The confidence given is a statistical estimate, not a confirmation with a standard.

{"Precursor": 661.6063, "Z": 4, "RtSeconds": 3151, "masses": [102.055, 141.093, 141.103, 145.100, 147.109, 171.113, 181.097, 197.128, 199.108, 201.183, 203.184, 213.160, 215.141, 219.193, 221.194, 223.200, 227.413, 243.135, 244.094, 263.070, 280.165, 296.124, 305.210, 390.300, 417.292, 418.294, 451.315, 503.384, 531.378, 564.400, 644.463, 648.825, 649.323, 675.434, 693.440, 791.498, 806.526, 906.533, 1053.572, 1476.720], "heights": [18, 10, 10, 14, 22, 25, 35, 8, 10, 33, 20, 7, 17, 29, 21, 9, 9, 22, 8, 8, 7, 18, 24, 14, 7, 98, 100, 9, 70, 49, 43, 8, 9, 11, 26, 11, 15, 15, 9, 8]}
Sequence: [+304.2054]-ILLM[+15.9949]DM[+15.9949]NEEDPTVLELK[+304.2054]
Assignment confidence: near certain
Modifications: an iTRAQ 8-plex tag on the N-terminus, oxidation on M4, oxidation on M6 and an iTRAQ 8-plex tag on K17 | Molecular formula: C101[13C]14H195N25[15N]2O38S2 | Matched intensity: 72% | Cleavages seen: 10 of 16 | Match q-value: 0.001
Assignments: 102.055 immonium E, 171.113 int. PT-CO, 181.097 int. PT-H2O, 199.108 int. PT, 213.160 int. VL, 243.135 int. LE, 244.094 int. NE, 263.070 int. M[+15.9949]D, 305.210 intact tag, 390.300 a1, 418.294 b1, 451.315 y1, 503.384 a2, 531.378 b2, 564.400 y2, 644.463 b3, 675.434 y3-H2O, 693.440 y3, 791.498 b4, 806.526 y4, 906.533 b5, 1053.572 b6, 1476.720 b10-CH4SO

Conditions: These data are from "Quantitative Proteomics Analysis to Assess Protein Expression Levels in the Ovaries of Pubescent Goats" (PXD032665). Derived from Capra hircus. Recorded for this sample: strain: Anhui white goat; material: ovary; itraq mix: prepubertal and pubertal ovaries. Proteins were proteolysed with trypsin. Measured on Q Exactive HF.